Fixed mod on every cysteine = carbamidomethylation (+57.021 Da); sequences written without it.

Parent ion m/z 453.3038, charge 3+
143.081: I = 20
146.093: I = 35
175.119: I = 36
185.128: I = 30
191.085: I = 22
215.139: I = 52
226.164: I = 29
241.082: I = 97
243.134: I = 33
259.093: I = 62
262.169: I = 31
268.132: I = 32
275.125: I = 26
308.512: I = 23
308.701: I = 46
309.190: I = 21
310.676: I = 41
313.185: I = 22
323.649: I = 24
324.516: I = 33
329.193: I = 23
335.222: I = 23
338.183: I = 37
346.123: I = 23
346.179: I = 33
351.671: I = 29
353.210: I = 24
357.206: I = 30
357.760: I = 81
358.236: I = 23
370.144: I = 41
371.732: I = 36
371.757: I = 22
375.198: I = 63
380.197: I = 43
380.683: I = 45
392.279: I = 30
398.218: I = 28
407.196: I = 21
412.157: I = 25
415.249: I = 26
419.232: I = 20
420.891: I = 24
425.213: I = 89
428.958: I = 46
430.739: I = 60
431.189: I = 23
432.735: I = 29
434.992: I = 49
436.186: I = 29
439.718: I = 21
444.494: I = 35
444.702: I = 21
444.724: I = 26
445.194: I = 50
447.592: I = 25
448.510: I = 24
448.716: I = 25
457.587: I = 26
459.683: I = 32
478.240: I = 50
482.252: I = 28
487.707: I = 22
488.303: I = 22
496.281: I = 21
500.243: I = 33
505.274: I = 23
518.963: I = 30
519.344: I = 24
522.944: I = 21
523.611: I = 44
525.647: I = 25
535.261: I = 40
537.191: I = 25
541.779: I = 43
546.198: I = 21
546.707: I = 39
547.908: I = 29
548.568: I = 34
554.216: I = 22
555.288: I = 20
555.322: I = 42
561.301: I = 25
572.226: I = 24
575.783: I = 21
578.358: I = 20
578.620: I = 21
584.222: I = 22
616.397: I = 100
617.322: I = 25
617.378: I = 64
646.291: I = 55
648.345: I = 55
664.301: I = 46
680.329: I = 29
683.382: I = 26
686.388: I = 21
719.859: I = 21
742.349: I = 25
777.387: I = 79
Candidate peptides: no confident match

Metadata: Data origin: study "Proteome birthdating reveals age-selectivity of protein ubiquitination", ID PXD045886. The sample derives from Homo sapiens. The study develops proteome birthdating, which barcodes proteins by their time of synthesis with NeuCode isotopic lysine labels, to measure turnover and the age distribution of ubiquitinated proteins in human cells. These two runs are vehicle (DMSO) treated replicates. Cell lysis in urea, trypsin or Lys-C digestion (S-Trap), optional Ke-GG antibody enrichment of ubiquitin remnant peptides or high-pH StageTip fractionation; nanoLC C18 120 min gradient on Orbitrap Fusion Lumos, DDA with 500K MS1 for NeuCode quantification. Experimental condition: treatment: vehicle (DMSO). Digest: trypsin. For these measurements the instrument was Orbitrap Fusion Lumos and fragmentation was done by HCD.